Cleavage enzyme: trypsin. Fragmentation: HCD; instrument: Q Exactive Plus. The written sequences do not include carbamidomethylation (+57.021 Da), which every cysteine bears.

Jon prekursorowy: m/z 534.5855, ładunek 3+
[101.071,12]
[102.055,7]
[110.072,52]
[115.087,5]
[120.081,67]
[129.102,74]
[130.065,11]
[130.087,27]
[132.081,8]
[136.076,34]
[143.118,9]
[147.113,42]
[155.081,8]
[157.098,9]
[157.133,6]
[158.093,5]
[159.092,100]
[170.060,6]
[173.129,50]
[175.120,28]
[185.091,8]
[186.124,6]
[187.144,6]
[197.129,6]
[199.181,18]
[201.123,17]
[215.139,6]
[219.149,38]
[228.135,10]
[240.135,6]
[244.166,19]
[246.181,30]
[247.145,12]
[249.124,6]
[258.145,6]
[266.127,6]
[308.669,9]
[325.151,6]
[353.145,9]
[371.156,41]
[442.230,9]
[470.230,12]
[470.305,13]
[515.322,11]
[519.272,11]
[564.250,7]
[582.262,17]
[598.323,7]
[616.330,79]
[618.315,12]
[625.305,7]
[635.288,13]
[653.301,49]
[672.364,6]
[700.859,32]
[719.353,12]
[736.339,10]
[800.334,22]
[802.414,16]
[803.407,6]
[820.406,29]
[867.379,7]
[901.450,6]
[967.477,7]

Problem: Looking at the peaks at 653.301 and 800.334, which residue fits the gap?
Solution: The difference is 147.033, which corresponds to methionine (M) with oxidation, residue mass 147.035.

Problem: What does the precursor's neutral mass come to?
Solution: Take the m/z, subtract 1.00728, multiply what remains by 3, and you get 1600.735 Da.

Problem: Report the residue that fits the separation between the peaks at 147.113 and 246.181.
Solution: The gap comes to 99.068. The residue that fits is valine (V), residue mass 99.068.

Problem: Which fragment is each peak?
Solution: y1 at 147.113, y2 at 246.181, y5 at 519.272, y6 at 616.330, y6(2+) at 308.669, y7 at 802.414, b3 at 266.127, b7 at 582.262, b8 at 653.301, b9 at 800.334, y1-H2O at 129.102, y1-NH3 at 130.087, y6-H2O at 598.323, b7-H2O at 564.250, b8-H2O at 635.288, b9-CH4SO at 736.339, a2 at 101.071, a8 at 625.305, internal PG at 155.081, internal PGTD at 371.156, imm(H) at 110.072, imm(W) at 159.092

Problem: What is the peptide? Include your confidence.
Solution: AGHTSGAAM[Oxidation]WPGTDVK
Est. probability: 99%

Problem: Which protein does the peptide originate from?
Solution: Ectonucleotide pyrophosphatase/phosphodiesterase family member 5 (ENPP5, Q9UJA9), residues 130 to 145.

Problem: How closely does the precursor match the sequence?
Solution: The error is +2.7 ppm relative to the theoretical m/z of 534.5841.

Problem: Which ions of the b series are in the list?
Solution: b3, b7, b8 and b9.